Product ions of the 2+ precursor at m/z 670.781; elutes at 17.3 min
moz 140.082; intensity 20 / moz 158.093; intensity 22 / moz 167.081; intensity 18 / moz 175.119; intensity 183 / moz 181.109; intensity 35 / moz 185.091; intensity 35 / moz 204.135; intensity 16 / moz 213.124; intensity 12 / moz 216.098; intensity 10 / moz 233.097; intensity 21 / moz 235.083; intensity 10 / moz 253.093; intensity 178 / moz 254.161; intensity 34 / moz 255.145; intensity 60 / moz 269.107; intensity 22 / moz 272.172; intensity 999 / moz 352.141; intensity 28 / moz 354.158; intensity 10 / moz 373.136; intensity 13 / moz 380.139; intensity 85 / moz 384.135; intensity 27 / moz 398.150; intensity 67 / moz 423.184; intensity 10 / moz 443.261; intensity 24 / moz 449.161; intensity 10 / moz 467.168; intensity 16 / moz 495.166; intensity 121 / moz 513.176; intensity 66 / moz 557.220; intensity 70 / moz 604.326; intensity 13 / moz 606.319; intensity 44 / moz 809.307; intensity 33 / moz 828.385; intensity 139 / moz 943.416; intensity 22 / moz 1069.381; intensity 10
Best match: EMHDPSQEDPR
Certainty: very likely, 90%
Other contenders: none
Mods: none
Calculated monoisotopic mass: 1339.5463 Da
Explained intensity: 89%
Cleavages seen: 4 of 10
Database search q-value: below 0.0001
Order taken from the database: E1-H3, P5-D9
Annotated peaks: y2 272.172, y1 175.119, int HD 253.093, y7 828.385, b4-18 495.166, b3-18 380.139, int PSQED 557.220, b3 398.150, b4 513.176, y2-17 255.145, int PS 185.091, y2-18 254.161, int MHD 384.135, int MH 269.107, y8 943.416, y1-17 158.093, a2 233.097, int PS-18 167.081, int QED 373.136, b9 1069.381, int SQ 216.098

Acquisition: Species in the dataset: Candida albicans and Proteus mirabilis HI4320. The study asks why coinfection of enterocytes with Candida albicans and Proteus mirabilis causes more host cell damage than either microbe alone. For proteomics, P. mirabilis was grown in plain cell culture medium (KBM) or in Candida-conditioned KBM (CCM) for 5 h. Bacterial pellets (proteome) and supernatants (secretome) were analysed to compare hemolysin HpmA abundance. Experimental condition: strain: HI4320; medium: KBM cell culture medium; treatment: none (unconditioned medium); time: 5 h. Protease used: trypsin. Instrument = Q Exactive HF.